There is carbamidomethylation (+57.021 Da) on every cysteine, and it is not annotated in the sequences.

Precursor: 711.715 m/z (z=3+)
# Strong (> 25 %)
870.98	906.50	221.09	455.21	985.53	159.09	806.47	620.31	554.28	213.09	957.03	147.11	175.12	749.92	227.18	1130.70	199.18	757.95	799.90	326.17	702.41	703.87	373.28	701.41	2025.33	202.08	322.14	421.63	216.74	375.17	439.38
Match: YGTAELCAHHVTIVAHLIK
P(correct): 0.99
Formula: C96H153N27O26S; Matched intensity: 52%; Cleavages seen: 9 of 18; From protein: FIGNL1-interacting regulator of recombination and mitosis (FIRRM, Q9NSG2); Location: 467-485
Interpreted peaks: 147.11 -> y1, 199.18 -> internal-LI-CO, 221.09 -> b2, 227.18 -> internal-LI, 322.14 -> b3, 373.28 -> y3, 375.17 -> b4-H2O, 749.92 -> y13^2, 806.47 -> y14^2, 870.98 -> y15^2, 906.50 -> y16^2, 957.03 -> y17^2, 985.53 -> y18^2, 1130.70 -> y10

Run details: The sample analysed here came from Homo sapiens. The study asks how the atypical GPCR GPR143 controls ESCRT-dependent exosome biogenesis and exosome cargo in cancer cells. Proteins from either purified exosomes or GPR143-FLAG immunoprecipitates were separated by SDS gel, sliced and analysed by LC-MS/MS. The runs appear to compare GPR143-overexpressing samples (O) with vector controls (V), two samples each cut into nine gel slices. The instrument was Q Exactive.